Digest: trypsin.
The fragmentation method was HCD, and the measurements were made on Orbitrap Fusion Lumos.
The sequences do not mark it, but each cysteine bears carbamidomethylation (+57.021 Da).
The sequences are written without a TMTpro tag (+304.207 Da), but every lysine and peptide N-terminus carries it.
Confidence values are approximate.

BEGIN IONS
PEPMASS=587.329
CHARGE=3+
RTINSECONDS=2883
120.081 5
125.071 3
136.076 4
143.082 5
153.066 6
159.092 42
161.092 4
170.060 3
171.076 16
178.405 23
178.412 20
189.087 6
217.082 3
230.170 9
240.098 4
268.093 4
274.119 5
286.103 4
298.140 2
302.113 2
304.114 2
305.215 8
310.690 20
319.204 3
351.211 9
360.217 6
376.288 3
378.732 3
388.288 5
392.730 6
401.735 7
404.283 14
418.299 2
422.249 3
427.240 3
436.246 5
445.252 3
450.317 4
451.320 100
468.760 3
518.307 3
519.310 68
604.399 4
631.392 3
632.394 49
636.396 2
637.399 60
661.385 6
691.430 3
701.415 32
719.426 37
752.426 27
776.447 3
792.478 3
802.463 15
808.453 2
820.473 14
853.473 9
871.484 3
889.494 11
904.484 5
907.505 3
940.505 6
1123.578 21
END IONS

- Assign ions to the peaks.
  451.320 y1 +K; 637.399 y2 +W; 319.204 y2++; 752.426 y3 +D; 853.473 y4 +T; 427.240 y4++; 940.505 y5 +S; 404.283 b1 +V; 519.310 b2 +D; 632.394 b3 +L; 719.426 b4 +S; 820.473 b5 +T; 907.505 b6 +S; 1123.578 b8 +TD; 310.690 y2-NH3++; 701.415 b4-H2O; 802.463 b5-H2O; 889.494 b6-H2O; 376.288 a1; 604.399 a3; 691.430 a4; 792.478 a5; 161.092 int(ST-CO); 171.076 int(ST-H2O); 189.087 int(ST); 217.082 int(TD); 274.119 int(DW-CO); 286.103 int(STD-H2O); 302.113 int(DW); 304.114 int(STD); 159.092 imm W; 305.215 whole tag

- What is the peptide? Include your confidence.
  VDLSTSTDWK - 0.99

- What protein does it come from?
  ADP-ribose glycohydrolase MACROD1 (MACROD1, Q9BQ69), residues 87 to 96.

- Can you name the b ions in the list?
  b1, b2, b3, b4, b5, b6 and b8.

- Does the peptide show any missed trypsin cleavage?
  There are none.

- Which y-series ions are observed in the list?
  y1, y2, y3, y4 and y5.